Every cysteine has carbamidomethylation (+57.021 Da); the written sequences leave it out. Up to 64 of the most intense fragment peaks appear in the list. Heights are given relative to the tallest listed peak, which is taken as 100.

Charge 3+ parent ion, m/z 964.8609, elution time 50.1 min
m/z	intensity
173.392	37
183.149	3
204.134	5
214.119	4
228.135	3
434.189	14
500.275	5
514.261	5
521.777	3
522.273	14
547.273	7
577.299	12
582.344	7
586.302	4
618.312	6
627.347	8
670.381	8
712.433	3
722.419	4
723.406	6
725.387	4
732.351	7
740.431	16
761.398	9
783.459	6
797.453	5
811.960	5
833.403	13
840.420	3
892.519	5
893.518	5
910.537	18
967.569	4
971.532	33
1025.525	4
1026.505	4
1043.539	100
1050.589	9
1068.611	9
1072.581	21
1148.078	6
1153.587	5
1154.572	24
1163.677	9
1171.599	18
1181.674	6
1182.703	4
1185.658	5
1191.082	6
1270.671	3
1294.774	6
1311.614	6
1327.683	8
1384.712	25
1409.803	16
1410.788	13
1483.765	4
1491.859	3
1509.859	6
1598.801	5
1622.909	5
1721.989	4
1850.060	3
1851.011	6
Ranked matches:
1. LGQSQLLGLGTILDVGGVQPLTNALN[Deamidated]DGK [0.95]
Modified residues: deamidation on N26
Formula: C126H214N34O43
Theoretical neutral mass: 2891.5604 Da
Mass error: +0.2 ppm
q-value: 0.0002
Taxon: Ferrimicrobium acidiphilum
Order not fixed by the main ion series: L1-Q5, P20-L21, N26-D27, G28-K29
Fragment annotation: 204.134: y2, 214.119: int VGG, 228.135: int VQ, 434.189: y4, 514.261: b5, 522.273: y10(2+), 547.273: y5, 577.299: y11-H2O(2+), 586.302: y11(2+), 618.312: y6, 627.347: b6, 712.433: a7, 722.419: b7-H2O, 723.406: b7-NH3, 732.351: y7, 740.431: b7, 797.453: b8, 833.403: y8, 892.519: b9-H2O, 893.518: b9-NH3, 910.537: b9, 967.569: b10, 1025.525: y10-H2O, 1026.505: y10-NH3, 1043.539: y10, 1050.589: b11-H2O, 1068.611: b11, 1153.587: y11-H2O, 1154.572: y11-NH3, 1163.677: b12-H2O, 1171.599: y11, 1270.671: y12, 1294.774: b13, 1327.683: y13, 1384.712: y14, 1409.803: b14, 1483.765: y15, 1491.859: b15-NH3, 1598.801: y16, 1622.909: b17, 1721.989: b18, 1850.060: b19

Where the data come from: Source organism: Ferrimicrobium acidiphilum DSM 19497. Conditions of this sample: run type: fraction series; strain: DSM 19497; material: cells; fraction: basic reverse phase fraction 04. The digest was prepared with trypsin. Instrument: Orbitrap Fusion (fragmentation by HCD).